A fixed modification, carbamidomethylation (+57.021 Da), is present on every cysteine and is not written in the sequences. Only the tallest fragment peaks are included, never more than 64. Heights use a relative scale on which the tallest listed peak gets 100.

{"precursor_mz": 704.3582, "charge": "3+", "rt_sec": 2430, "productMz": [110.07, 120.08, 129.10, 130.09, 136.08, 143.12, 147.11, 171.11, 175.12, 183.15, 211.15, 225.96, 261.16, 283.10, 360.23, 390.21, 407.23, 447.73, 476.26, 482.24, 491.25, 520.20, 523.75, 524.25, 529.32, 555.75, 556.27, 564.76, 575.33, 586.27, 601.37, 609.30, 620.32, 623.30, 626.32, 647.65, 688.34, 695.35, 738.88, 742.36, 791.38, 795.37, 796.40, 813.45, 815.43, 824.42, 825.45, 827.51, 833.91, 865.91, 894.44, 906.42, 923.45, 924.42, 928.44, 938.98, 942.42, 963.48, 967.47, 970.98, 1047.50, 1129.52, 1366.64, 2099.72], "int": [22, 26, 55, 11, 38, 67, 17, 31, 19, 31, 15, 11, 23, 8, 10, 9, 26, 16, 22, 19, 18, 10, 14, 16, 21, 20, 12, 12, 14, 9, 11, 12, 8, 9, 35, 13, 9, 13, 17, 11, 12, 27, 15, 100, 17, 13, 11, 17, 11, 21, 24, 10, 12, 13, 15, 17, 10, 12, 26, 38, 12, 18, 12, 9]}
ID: AVPLAGHVGFDSM(ox)PDQLVNK, probability 90%
PTMs: oxidation on M13 | Elemental formula: C93H147N25O29S | Error: +0.5 ppm | Cleavages seen: 8 of 19 | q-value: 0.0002 | Measured neutral mass: 2110.053 Da | Order not fixed by the main ion series: A1-V2, P3-L4, A5-V8, G9-M13, P14-D15, Q16-L17
What each peak is: 110.07 H immonium; 120.08 F immonium; 129.10 y1-H2O; 130.09 y1-NH3; 143.12 a2; 147.11 y1; 171.11 b2; 261.16 y2; 360.23 y3; 407.23 y7++; 476.26 internal-PLAGH; 575.33 internal-PLAGHV; 601.37 y5; 647.65 y18+++; 813.45 y7; 833.91 y16-CH4SO++; 865.91 y16++; 938.98 y18-CH4SO++; 970.98 y18++; 1366.64 y12

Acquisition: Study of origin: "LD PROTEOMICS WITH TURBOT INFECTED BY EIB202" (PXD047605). Material from Scophthalmus maximus was analysed. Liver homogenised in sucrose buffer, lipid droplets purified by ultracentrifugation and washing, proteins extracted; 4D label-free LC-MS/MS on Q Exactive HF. Sample conditions: material: liver lipid droplets; time: 48 hours post-injection; treatment: PBS injection (control). Digestion protease: trypsin. Mass spectrometer: Q Exactive HF. Fragmentation method: HCD.